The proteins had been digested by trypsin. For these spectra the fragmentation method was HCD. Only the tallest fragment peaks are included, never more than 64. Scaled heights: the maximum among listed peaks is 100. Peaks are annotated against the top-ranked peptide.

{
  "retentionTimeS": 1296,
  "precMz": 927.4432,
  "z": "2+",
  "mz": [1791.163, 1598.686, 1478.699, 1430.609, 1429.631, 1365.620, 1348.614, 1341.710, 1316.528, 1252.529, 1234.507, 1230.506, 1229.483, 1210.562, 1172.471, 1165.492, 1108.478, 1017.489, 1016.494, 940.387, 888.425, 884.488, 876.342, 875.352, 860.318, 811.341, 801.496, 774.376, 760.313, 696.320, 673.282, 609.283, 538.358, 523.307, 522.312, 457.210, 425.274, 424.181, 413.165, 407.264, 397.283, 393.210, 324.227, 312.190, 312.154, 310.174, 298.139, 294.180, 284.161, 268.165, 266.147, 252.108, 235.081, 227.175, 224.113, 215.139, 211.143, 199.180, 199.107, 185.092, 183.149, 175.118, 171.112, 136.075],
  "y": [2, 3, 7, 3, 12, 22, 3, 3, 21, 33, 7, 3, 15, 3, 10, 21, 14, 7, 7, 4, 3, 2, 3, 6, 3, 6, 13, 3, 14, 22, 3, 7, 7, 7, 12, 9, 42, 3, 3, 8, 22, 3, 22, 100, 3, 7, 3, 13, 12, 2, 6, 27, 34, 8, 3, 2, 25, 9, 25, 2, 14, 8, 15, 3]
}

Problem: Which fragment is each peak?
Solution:
m/z 136.075: Imm-Y
m/z 171.112: a2
m/z 183.149: int(PL-CO)
m/z 199.107: b2
m/z 199.180: int(LI-CO)
m/z 211.143: int(PL)
m/z 227.175: int(LI)
m/z 294.180: b3-H2O
m/z 298.139: int(PAE)
m/z 310.174: y2
m/z 312.190: b3
m/z 324.227: int(PLI)
m/z 393.210: y3-CH4SO
m/z 397.283: a4
m/z 407.264: b4-H2O
m/z 413.165: int(PAED)
m/z 425.274: b4
m/z 457.210: y3
m/z 538.358: b5
m/z 609.283: y5-CH4SO
m/z 673.282: y5
m/z 696.320: y6-CH4SO
m/z 760.313: y6
m/z 811.341: y7-CH4SO
m/z 875.352: y7
m/z 940.387: y8-CH4SO
m/z 1108.478: y10-CH4SO
m/z 1165.492: y11-CH4SO
m/z 1172.471: y10
m/z 1229.483: y11
m/z 1252.529: y12-CH4SO
m/z 1316.528: y12
m/z 1365.620: y13-CH4SO
m/z 1429.631: y13
m/z 1478.699: y14-CH4SO

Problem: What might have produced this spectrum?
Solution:
#1 TPLIISGPAEDSSEM[Oxidation]YK, secure, 99%

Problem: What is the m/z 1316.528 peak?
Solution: The signal at m/z 1316.528 is annotated y12: the last 12 residues (SGPAEDSSEMYK), charge 1+.